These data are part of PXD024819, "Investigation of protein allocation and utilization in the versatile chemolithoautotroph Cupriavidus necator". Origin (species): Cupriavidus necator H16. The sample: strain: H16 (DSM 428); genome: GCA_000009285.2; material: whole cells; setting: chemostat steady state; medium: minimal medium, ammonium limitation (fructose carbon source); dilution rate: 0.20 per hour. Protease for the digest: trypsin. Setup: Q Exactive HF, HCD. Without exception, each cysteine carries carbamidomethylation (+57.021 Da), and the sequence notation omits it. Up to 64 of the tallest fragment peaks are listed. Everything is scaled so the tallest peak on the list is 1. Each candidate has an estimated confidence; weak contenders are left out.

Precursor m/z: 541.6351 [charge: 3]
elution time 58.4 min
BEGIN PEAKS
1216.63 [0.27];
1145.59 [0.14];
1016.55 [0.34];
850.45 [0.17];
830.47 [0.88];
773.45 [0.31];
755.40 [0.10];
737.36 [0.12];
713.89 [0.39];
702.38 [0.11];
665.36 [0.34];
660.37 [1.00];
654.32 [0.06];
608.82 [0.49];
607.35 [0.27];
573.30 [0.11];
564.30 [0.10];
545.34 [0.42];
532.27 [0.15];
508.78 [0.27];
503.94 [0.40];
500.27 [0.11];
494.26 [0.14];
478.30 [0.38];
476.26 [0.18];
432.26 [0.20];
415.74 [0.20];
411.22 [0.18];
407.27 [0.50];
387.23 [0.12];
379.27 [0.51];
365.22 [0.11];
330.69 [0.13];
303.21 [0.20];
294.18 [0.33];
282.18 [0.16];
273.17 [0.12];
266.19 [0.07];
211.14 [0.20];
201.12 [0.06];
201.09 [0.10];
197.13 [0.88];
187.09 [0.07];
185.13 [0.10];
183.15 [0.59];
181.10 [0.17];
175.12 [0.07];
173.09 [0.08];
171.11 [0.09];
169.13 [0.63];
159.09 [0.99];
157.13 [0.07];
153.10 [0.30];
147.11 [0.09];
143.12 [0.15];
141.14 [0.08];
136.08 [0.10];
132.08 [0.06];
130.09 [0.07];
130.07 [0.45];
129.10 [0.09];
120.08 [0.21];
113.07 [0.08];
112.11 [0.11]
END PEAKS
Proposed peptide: [+26.0157]-LGPIAEWGLDLERK, probability 85%; another sequence or form, probability 15%
Calculated monoisotopic mass: 1621.8828 Da
Mass error: +0.4 ppm
Protein match: Ferredoxin--NADP reductase 2 (H16_A2592, Q0K8J6)
Precursor neutral mass: 1621.883 Da
Order taken from the database: L1-G2
Annotation:
BEGIN PEAKS
1216.63 [0.27] y10;
1145.59 [0.14] y9;
1016.55 [0.34] y8;
850.45 [0.17] b8;
830.47 [0.88] y7;
773.45 [0.31] y6;
755.40 [0.10] unknown;
737.36 [0.12] unknown;
713.89 [0.39] y12++;
702.38 [0.11] unknown;
665.36 [0.34] y11++;
660.37 [1.00] y5;
654.32 [0.06] int. PIAEWG;
608.82 [0.49] y10++;
607.35 [0.27] b6;
573.30 [0.11] y9++;
564.30 [0.10] y9-H2O++;
545.34 [0.42] y4;
532.27 [0.15] unknown;
508.78 [0.27] y8++;
503.94 [0.40] unknown;
500.27 [0.11] y8-NH3++;
494.26 [0.14] unknown;
478.30 [0.38] b5;
476.26 [0.18] y12+++;
432.26 [0.20] y3;
415.74 [0.20] y7++;
411.22 [0.18] int. PIAE;
407.27 [0.50] b4;
387.23 [0.12] y6++;
379.27 [0.51] a4;
365.22 [0.11] unknown;
330.69 [0.13] y5++;
303.21 [0.20] y2;
294.18 [0.33] b3;
282.18 [0.16] int. PIA;
273.17 [0.12] y4++;
266.19 [0.07] a3;
211.14 [0.20] int. PI;
201.12 [0.06] unknown;
201.09 [0.10] int. AE;
197.13 [0.88] b2;
187.09 [0.07] unknown;
185.13 [0.10] int. IA;
183.15 [0.59] int. PI-CO;
181.10 [0.17] unknown;
175.12 [0.07] unknown;
173.09 [0.08] int. AE-CO;
171.11 [0.09] int. GL;
169.13 [0.63] a2;
159.09 [0.99] imm W;
157.13 [0.07] int. IA-CO;
153.10 [0.30] unknown;
147.11 [0.09] y1;
143.12 [0.15] int. GL-CO;
141.14 [0.08] unknown;
136.08 [0.10] unknown;
132.08 [0.06] unknown;
130.09 [0.07] y1-NH3;
130.07 [0.45] unknown;
129.10 [0.09] y1-H2O;
120.08 [0.21] unknown;
113.07 [0.08] unknown;
112.11 [0.11] a1
END PEAKS